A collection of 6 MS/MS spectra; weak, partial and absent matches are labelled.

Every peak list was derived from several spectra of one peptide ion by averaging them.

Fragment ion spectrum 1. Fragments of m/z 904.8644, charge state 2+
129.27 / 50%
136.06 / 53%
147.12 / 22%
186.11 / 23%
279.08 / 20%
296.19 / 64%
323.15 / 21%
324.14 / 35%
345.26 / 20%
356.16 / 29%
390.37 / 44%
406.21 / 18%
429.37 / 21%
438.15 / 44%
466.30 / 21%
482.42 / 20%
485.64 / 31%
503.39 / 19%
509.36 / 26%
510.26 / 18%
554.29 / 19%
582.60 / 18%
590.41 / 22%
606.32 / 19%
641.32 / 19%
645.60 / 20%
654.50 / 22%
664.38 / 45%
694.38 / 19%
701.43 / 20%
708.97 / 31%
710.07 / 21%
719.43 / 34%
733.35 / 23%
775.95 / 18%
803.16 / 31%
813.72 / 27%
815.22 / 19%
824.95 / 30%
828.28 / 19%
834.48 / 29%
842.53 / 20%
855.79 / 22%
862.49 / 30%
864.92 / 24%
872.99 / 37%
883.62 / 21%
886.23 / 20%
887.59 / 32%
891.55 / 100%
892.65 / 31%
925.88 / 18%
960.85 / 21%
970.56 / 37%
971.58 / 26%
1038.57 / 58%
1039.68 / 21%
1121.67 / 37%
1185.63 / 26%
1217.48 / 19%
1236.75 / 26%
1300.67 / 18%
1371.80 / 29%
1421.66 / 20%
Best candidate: C(cam)YNADM(ox)FGDESIGSAR - 99%
Bonds covered: 12 of 15
Ion assignments:
| m/z | ion |
|---|---|
| 136.06 | Imm-Y |
| 296.19 | a2+ |
| 324.14 | b2+ |
| 390.37 | y4+ |
| 438.15 | b3+ |
| 503.39 | y5+ |
| 509.36 | b4+ |
| 590.41 | y6+ |
| 606.32 | b5-H2O+ |
| 701.43 | y7-H2O+ |
| 719.43 | y7+ |
| 824.95 | y15++ |
| 834.48 | y8+ |
| 891.55 | y9+ |
| 892.65 | y9+ isotope |
| 1038.57 | y10+ |
| 1039.68 | y10+ isotope |
| 1185.63 | y11+ |
| 1300.67 | y12+ |
| 1371.80 | y13+ |

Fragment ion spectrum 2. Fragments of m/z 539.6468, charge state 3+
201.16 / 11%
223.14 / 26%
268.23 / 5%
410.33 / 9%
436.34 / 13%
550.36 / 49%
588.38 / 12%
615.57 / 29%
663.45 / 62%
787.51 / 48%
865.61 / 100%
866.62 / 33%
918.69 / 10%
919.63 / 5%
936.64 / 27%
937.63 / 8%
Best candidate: EVKPNIASYELLLK - 60%; or something else - 40%
Ion assignments:
| m/z | ion |
|---|---|
| 201.16 | a2+ |
| 436.34 | b4-H2O+ |
| 550.36 | b5-H2O+ |
| 615.57 | y5+ |
| 663.45 | b6-H2O+ |
| 865.61 | y7+ |
| 866.62 | y7+ isotope |
| 918.69 | y8-H2O+ |
| 936.64 | y8+ |
| 937.63 | y8+ isotope |

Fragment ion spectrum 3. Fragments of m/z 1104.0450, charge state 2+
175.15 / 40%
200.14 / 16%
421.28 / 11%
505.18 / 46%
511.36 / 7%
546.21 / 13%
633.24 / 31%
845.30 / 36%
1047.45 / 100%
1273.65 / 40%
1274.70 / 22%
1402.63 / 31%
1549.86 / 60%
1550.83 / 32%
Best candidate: DLSGEGVFEIISDVLQSQDR - 90%
Bonds covered: 7 of 19
Ion assignments:
| m/z | ion |
|---|---|
| 175.15 | y1+ |
| 505.18 | y4+ |
| 633.24 | y5+ |
| 845.30 | y7+ |
| 1047.45 | y9+ or b10+ |
| 1273.65 | y11+ |
| 1274.70 | y11+ isotope |
| 1402.63 | y12+ |
| 1549.86 | y13+ |
| 1550.83 | y13+ isotope |

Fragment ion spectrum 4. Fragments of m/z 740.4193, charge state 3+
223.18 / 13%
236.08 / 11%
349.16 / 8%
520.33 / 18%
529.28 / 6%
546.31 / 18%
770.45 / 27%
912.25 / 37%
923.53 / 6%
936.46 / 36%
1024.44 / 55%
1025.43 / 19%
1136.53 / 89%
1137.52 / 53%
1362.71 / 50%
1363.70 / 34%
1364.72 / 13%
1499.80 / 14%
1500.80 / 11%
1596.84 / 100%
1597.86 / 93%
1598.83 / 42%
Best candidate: AQPVLLPHLLLSYVEQ(deam)LER - 90%
Bonds covered: 3 of 18
Ion assignments:
| m/z | ion |
|---|---|
| 529.28 | y4-NH3+ |
| 546.31 | y4+ |
| 912.25 | y15++ |
| 1024.44 | y8+ |
| 1025.43 | y8+ isotope |

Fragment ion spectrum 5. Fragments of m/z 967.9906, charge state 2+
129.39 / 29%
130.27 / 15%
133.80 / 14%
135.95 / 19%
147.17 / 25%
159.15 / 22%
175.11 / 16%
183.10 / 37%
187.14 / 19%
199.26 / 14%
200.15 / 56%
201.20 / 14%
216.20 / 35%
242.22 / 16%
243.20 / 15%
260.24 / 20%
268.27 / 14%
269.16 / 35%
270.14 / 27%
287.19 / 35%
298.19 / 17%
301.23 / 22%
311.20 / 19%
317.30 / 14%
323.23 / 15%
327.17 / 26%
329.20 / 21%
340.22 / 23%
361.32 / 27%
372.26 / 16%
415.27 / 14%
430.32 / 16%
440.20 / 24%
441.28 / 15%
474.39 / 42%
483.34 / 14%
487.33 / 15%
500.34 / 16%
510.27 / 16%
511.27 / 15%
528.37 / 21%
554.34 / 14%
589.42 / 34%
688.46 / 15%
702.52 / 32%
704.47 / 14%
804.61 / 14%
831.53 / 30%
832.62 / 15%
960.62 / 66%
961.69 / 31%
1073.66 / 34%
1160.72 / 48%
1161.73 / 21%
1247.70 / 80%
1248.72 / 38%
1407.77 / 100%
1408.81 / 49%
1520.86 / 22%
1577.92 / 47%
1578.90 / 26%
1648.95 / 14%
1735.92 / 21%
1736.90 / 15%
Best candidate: AQSAGLC(cam)SSIEELDLTIK - 99%
Bonds covered: 16 of 17
Ion assignments:
| m/z | ion |
|---|---|
| 147.17 | y1+ |
| 183.10 | b2-NH3+ |
| 200.15 | b2+ |
| 242.22 | y2-H2O+ |
| 260.24 | y2+ |
| 269.16 | b3-H2O+ |
| 287.19 | b3+ |
| 340.22 | b4-H2O+ |
| 361.32 | y3+ |
| 415.27 | b5+ |
| 474.39 | y4+ |
| 500.34 | a6+ |
| 510.27 | b6-H2O+ |
| 528.37 | b6+ |
| 589.42 | y5+ |
| 688.46 | b7+ |
| 702.52 | y6+ |
| 704.47 | y12++ |
| 831.53 | y7+ |
| 832.62 | y7+ isotope |
| 960.62 | y8+ |
| 961.69 | y8+ isotope |
| 1073.66 | y9+ |
| 1160.72 | y10+ |
| 1161.73 | y10+ isotope |
| 1247.70 | y11+ |
| 1248.72 | y11+ isotope |
| 1407.77 | y12+ |
| 1408.81 | y12+ isotope |
| 1520.86 | y13+ |
| 1577.92 | y14+ |
| 1578.90 | y14+ isotope |
| 1648.95 | y15+ |
| 1735.92 | y16+ |
| 1736.90 | y16+ isotope |

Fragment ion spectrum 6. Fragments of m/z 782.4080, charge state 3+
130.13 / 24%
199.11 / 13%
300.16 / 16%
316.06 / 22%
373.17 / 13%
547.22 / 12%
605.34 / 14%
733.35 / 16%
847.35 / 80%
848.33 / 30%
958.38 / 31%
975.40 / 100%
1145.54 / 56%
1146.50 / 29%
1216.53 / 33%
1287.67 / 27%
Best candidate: AAELYGLQVLAAGIQDDAGNVTR - 90%
Bonds covered: 6 of 22
Ion assignments:
| m/z | ion |
|---|---|
| 300.16 | y6-H2O++ |
| 605.34 | b6+ |
| 847.35 | y8+ |
| 848.33 | y8+ isotope |
| 958.38 | y9-NH3+ |
| 975.40 | y9+ |
| 1145.54 | y11+ |
| 1146.50 | y11+ isotope |
| 1216.53 | y12+ |
| 1287.67 | y13+ |

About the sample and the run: Sample origin: Zea mays. Fragmentation: HCD. Fragment m/z values are accurate only to about 0.5.